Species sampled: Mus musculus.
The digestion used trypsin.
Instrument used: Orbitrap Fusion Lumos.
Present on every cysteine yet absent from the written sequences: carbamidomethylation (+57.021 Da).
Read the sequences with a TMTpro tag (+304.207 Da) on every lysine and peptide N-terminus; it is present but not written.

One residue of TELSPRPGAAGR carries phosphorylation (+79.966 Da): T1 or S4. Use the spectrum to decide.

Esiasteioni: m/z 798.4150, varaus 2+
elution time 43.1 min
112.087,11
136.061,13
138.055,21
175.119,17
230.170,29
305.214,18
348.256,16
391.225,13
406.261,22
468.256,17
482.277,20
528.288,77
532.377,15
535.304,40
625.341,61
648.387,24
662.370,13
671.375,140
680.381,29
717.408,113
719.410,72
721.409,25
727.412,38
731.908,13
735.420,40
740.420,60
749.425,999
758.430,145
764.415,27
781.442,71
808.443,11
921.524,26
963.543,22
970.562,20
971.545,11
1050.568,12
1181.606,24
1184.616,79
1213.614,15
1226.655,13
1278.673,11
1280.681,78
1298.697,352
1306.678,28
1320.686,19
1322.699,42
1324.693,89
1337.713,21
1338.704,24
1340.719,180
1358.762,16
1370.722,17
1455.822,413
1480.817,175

The modification is located at S4, i.e. TELS(ph)PRPGAAGR. The ion evidence from b1 at 406.261, b2 at 535.304 and b3 at 648.387 matches a modified S4 and not a modification on T1.

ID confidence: high, 99%
Peak assignments: {"112.087": "R-NH3 immonium", "175.119": "y1", "305.214": "cleaved tag", "391.225": "y8++", "406.261": "b1", "482.277": "y10-H3PO4++", "528.288": "y6", "535.304": "b2", "648.387": "b3", "662.370": "b11-H3PO4++", "717.408": "b4-H3PO4", "749.425": "parent-H3PO4++", "764.415": "y8-NH3", "781.442": "y8", "963.543": "y10-H3PO4", "970.562": "b6-H3PO4"}